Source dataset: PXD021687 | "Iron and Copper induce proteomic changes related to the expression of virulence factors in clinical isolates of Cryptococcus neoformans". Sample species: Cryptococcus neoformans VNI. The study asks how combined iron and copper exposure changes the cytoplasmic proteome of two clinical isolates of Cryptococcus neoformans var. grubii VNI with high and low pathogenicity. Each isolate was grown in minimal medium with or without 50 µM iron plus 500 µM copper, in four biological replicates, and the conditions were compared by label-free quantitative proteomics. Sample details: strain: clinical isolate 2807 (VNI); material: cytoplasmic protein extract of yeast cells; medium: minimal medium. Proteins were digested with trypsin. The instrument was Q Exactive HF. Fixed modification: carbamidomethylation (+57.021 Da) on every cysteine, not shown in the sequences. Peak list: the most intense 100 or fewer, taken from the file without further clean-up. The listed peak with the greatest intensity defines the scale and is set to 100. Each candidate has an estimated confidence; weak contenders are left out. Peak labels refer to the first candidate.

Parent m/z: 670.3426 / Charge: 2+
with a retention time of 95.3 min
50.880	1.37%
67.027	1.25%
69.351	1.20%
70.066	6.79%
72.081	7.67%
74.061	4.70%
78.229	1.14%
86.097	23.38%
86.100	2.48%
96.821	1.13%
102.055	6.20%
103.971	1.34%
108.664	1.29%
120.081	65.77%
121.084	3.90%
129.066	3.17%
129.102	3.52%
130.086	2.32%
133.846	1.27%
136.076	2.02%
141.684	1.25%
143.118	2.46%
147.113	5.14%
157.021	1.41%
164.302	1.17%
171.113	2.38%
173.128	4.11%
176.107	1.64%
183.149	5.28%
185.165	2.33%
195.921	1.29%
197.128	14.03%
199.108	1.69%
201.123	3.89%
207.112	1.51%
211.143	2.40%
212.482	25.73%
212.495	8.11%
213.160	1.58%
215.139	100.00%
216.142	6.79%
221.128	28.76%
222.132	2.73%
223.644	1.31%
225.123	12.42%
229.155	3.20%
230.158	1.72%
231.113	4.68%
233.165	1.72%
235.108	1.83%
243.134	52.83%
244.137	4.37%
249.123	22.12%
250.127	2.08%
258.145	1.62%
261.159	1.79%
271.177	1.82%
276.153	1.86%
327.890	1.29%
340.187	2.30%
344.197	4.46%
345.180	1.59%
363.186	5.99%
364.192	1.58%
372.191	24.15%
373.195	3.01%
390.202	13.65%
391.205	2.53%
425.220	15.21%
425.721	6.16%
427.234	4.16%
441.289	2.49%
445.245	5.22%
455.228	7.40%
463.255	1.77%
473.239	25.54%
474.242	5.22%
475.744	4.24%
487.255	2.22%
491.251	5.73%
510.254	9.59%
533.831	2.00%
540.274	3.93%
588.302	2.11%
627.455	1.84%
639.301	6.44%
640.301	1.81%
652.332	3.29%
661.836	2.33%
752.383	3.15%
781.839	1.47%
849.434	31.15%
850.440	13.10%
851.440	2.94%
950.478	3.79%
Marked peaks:
147.11 → y1 +K
276.15 → y2 +E
363.19 → y3 +S
510.25 → y4 +F
639.30 → y5 +E
752.38 → y6 +I
849.43 → y7 +P
425.22 → y7^2+
950.48 → y8 +T
475.74 → y8^2+
243.13 → b2 +EI
390.20 → b3 +F
491.25 → b4 +T
588.30 → b5 +P
129.10 → y1-H2O
130.09 → y1-NH3
258.15 → y2-H2O
345.18 → y3-H2O
540.27 → y9-H2O^2+
225.12 → b2-H2O
372.19 → b3-H2O
473.24 → b4-H2O
102.06 → a1
215.14 → a2
463.26 → a4
661.84 → p-NH3^2+
171.11 → int. TP-CO
183.15 → int. PI-CO
199.11 → int. TP
207.11 → int. FS-CO
211.14 → int. PI
221.13 → int. FT-CO
231.11 → int. FT-H2O
233.17 → int. IF-CO
235.11 → int. FS
249.12 → int. FT
261.16 → int. IF
340.19 → int. PIE
487.26 → int. PIEF
70.07 → imm(P)
74.06 → imm(T)
86.10 → imm(L/I)
120.08 → imm(F)
121.08 → imm(F) isotope
216.14 → a2 isotope
222.13 → int. FT-CO isotope
244.14 → b2 isotope
250.13 → int. FT isotope
364.19 → y3 isotope
373.20 → b3-H2O isotope
391.21 → b3 isotope
425.72 → y7^2+ isotope
474.24 → b4-H2O isotope
640.30 → y5 isotope
850.44 → y7 isotope
851.44 → y7 2nd isotope
Shortlist:
1. EIFTPIEFSEK - almost certain, 99%
Modified residues: none
Formula: C63H94N12O20
Calculated monoisotopic mass: 1338.6707 Da
Precursor mass error: -0.1 ppm
Intensity explained: 81%
Protein: Elongation factor 1-gamma (CNAG_00417, J9VLI9)
Protein positions: 202-212
Neutral mass: 1338.671 Da